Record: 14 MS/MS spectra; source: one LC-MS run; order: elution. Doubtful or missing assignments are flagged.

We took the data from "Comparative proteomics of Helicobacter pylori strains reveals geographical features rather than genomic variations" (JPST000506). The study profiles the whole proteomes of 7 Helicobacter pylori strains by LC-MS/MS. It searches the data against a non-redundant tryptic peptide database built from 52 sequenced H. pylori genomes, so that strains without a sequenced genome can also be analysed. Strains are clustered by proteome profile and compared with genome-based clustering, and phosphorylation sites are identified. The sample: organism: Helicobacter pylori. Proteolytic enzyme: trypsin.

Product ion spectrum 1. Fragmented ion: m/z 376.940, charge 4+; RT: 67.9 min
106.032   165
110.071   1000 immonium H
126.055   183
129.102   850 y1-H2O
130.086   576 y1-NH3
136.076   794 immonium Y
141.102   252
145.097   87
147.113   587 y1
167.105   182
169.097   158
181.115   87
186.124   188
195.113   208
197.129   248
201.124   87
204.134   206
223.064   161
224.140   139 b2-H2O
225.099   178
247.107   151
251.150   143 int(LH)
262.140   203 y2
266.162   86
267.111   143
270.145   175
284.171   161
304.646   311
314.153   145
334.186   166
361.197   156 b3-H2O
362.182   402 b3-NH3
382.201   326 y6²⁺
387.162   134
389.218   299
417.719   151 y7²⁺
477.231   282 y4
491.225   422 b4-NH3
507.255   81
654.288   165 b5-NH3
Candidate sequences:
#1 QLHEYATK(cam)NTDK (0.40)

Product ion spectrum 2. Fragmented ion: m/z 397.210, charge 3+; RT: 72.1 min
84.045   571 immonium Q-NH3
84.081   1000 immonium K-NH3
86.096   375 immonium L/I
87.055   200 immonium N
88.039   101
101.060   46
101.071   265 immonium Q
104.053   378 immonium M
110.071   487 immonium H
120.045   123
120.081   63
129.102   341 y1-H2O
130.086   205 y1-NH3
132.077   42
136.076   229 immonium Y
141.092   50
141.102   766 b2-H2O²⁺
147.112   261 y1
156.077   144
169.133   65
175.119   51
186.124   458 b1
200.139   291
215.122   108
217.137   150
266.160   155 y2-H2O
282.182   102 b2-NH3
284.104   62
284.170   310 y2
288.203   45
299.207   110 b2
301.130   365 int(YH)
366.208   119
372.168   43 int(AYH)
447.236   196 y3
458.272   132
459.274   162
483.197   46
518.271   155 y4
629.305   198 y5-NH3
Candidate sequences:
#1 (cam)-KIMNQAYHK (0.45)
#2 K(cam)IMNQAYHK (0.45)
Positional isomers that this scan does not fully resolve.

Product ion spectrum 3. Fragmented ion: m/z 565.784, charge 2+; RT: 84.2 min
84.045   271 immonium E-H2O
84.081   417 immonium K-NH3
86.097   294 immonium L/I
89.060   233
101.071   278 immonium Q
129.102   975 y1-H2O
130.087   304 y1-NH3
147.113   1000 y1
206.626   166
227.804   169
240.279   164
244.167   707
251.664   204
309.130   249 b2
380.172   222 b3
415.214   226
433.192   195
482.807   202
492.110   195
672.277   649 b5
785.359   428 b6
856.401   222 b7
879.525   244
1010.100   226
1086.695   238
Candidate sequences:
#1 (cam)-NHAYEIAQK (0.55)
#2 NH(cam)AYEIAQK (0.20)
Positional isomers that this scan does not fully resolve.

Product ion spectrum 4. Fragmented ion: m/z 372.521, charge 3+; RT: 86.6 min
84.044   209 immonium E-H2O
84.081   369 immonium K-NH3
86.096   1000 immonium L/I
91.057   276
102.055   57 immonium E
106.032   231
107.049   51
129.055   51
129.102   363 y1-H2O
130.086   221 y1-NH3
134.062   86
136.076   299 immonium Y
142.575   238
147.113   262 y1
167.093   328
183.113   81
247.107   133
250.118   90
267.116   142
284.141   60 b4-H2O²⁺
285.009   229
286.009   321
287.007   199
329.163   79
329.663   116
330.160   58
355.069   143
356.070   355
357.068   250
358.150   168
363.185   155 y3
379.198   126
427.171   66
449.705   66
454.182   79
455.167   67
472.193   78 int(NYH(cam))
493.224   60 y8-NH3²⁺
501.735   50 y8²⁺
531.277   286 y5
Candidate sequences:
#1 LNYH(cam)PASEK (0.60)
#2 (cam)-LNYHPASEK (0.15)
Positional isomers that this scan does not fully resolve.

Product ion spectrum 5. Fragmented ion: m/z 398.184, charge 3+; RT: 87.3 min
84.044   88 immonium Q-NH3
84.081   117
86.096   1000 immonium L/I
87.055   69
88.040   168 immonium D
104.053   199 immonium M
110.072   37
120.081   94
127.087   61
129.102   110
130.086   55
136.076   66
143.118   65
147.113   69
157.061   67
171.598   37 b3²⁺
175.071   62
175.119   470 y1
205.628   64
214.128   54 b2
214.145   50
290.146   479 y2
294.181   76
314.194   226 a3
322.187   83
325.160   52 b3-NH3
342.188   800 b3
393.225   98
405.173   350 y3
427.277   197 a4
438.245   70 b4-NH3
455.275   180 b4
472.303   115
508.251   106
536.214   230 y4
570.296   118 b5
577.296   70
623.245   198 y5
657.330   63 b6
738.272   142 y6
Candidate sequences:
#1 RGQIN(deam)SMDDR (0.99)
Calculated mass: 1191.5302 Da; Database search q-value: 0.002

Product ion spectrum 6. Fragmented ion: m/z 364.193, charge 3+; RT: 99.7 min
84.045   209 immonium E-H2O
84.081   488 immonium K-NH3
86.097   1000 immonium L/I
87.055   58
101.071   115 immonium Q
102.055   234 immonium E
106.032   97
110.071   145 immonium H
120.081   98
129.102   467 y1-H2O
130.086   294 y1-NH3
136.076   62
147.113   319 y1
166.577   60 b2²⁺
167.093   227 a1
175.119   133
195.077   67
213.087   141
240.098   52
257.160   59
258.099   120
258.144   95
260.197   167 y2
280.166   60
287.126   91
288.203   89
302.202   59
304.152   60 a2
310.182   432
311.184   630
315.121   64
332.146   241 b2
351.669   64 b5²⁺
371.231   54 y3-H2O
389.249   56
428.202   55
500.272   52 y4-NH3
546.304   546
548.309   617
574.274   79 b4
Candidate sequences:
#1 (cam)-HHLEQELK (0.30)
#2 HH(cam)LEQELK (0.25)
#3 H(cam)HLEQELK (0.20)
Positional isomers that this scan does not fully resolve.

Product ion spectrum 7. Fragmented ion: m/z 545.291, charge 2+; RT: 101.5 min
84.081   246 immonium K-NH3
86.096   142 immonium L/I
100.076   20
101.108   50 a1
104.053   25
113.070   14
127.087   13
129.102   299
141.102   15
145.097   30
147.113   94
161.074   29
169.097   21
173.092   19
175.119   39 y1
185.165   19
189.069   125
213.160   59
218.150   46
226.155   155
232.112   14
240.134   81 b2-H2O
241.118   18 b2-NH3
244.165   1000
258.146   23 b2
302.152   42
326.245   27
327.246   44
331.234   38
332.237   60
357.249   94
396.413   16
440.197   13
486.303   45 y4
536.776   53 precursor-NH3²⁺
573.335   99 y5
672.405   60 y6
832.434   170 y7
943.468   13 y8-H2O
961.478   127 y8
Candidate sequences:
#1 KEC(cam)VSPLTR (0.50)
#2 KEC(cam)VSPITR (0.50)
Leucine and isoleucine cannot be told apart here.

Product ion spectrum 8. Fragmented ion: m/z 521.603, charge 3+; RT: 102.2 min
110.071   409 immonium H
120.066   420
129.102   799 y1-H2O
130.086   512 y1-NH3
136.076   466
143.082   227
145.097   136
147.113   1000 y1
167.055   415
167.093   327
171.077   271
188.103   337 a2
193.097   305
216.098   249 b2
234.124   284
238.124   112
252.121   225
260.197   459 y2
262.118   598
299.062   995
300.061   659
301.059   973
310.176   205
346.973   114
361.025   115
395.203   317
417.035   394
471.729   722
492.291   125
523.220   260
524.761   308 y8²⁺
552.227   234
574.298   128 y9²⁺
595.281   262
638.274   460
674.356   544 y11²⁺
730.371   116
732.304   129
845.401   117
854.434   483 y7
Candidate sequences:
#1 NTSIVH(cam)HQEEALK (0.70)

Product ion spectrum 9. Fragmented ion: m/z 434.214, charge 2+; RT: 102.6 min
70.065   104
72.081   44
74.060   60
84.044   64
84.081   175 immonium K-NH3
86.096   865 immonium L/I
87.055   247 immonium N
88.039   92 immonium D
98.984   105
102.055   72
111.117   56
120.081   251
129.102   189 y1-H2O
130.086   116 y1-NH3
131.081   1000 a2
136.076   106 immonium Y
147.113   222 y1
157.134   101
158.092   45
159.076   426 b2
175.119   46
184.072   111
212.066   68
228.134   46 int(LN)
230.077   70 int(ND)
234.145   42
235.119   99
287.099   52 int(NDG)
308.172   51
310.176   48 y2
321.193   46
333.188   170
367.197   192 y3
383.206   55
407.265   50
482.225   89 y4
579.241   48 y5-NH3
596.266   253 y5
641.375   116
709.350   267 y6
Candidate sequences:
#1 SALNDGYK (0.99)
Calculated mass: 866.4134 Da; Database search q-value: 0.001

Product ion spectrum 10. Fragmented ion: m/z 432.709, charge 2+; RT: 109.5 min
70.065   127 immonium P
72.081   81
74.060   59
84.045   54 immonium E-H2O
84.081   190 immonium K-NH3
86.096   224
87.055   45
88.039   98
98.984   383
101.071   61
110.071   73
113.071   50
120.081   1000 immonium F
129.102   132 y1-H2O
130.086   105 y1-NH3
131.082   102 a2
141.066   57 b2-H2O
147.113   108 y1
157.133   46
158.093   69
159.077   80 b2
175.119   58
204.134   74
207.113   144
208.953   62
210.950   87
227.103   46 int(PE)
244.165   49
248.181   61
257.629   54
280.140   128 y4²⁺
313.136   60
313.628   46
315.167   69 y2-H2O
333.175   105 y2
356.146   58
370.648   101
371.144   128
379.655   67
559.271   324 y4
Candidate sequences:
#1 ASFPEE(cam)K (0.60)

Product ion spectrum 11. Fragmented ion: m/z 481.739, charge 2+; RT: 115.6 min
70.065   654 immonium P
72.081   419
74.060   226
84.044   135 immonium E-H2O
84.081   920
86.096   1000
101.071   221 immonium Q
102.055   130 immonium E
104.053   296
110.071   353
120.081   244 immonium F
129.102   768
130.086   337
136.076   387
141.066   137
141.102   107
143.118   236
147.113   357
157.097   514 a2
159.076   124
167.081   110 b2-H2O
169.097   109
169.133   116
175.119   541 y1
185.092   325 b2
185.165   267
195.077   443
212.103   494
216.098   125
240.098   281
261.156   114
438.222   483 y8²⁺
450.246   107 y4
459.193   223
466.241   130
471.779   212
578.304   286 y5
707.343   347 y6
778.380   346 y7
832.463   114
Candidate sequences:
#1 SPAEQAGFR (0.99)
Calculated mass: 961.4617 Da; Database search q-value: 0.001

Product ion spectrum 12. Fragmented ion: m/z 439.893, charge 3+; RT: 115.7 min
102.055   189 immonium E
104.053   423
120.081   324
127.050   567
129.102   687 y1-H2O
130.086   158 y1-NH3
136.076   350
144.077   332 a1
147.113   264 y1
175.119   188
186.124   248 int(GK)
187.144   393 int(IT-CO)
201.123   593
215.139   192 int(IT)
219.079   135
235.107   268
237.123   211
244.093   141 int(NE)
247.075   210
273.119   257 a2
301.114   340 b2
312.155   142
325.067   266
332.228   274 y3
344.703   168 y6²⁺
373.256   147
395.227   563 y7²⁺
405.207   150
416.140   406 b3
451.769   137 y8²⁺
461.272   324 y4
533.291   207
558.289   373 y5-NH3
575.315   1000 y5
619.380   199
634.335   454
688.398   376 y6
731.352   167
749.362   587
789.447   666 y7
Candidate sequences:
#1 (cam)-NEDITINEGKK (0.70)

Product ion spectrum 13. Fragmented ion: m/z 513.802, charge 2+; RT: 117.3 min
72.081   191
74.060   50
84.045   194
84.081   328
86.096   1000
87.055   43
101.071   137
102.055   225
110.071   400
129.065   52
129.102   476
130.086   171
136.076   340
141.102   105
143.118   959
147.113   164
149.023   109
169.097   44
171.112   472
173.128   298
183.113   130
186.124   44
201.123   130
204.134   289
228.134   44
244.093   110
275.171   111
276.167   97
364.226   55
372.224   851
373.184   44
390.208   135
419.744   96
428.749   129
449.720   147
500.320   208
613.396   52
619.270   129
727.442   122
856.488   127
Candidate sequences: unknown

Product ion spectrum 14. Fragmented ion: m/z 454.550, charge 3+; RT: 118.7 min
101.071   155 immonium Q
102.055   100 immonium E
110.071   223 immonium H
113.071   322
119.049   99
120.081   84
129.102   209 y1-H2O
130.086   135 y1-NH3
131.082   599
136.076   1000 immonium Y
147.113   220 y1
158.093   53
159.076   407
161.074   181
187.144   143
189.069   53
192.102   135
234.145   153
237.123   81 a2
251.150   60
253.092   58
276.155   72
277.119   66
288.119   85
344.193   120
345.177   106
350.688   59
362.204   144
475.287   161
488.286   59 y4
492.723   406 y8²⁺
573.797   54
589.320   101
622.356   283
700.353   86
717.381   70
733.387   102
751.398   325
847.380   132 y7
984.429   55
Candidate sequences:
#1 YTIHDEN(deam)NQVK (0.75)
#2 YTIHDENN(deam)QVK (0.05)
Positional isomers that this scan does not fully resolve.